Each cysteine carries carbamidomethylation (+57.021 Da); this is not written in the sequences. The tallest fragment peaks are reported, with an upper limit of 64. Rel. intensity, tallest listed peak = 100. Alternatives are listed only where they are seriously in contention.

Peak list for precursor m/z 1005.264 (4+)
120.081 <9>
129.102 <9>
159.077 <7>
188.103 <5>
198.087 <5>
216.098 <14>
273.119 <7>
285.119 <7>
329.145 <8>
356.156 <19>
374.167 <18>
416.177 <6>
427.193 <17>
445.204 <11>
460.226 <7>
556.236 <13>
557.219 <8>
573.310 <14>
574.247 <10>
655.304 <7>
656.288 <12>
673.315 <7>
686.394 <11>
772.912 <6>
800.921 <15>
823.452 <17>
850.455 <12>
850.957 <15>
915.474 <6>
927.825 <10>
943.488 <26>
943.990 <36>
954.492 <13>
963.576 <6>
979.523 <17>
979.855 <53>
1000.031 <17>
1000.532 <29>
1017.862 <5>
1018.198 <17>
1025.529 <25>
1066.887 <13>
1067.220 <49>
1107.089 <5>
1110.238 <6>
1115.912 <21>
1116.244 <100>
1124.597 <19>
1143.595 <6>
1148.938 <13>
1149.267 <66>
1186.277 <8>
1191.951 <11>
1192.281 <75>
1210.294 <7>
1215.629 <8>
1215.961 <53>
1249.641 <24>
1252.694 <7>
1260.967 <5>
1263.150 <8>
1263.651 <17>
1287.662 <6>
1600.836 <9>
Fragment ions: 460.226: y4 | 573.310: y5 +L | 686.394: y6 +I | 823.452: y7 +H | 954.492: y8 +M | 1025.529: y9 +A | 1124.597: y10 +V | 1252.694: y11 +K | 1600.836: y15 | 800.921: y15^2+ | 850.455: y16^2+ +V | 943.488: y18^2+ +GE | 1000.031: y19^2+ +L | 1263.150: y24^2+ | 979.523: y28^3+ | 1017.862: y29^3+ +D | 1066.887: y30^3+ +F | 1115.912: y31^3+ +F | 1148.938: y32^3+ +V | 1191.951: y33^3+ +E | 1215.629: y34^3+ +A | 159.077: b2 +AS | 273.119: b3 +N | 374.167: b4 +T | 445.204: b5 +A | 574.247: b6 +E | 673.315: b7 +V | 356.156: b4-H2O | 427.193: b5-H2O | 556.236: b6-H2O | 557.219: b6-NH3 | 655.304: b7-H2O | 656.288: b7-NH3 | 188.103: internal-NT-CO | 198.087: internal-NT-H2O | 216.098: internal-NT | 416.177: internal-NTAE | 120.081: Imm-F | 850.957: y16^2+ isotope | 943.990: y18^2+ isotope | 979.855: y28^3+ isotope | 1000.532: y19^2+ isotope | 1018.198: y29^3+ isotope | 1263.651: y24^2+ isotope
Candidates, best first:
  ASNTAEVFFDGVRVPSENVLGEVGSGFKVAMHILNNGR | very strong
Modified residues: none | Molecular formula: C176H277N51O55S | Theoretical neutral mass: 4017.0167 Da | Intensity explained: 58% | Bond coverage: 22 of 37 | Source protein: Very long-chain specific acyl-CoA dehydrogenase, mitochondrial (ACADVL, P49748) | Neutral mass: 4017.027 Da | Residues whose order the peaks leave open: A1-S2, G11-V14, P15-V19, G21-E22, G24-F27, N35-R38

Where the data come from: The origin of the sample is Homo sapiens. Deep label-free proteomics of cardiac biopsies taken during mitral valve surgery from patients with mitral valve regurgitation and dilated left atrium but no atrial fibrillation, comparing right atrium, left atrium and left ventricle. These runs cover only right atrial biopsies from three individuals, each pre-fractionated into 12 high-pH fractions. Sample details: material: right atrium biopsy; clinical group: mitral valve regurgitation; fraction: 6. Proteolysis was carried out with trypsin. Data were collected with HCD fragmentation on Q Exactive.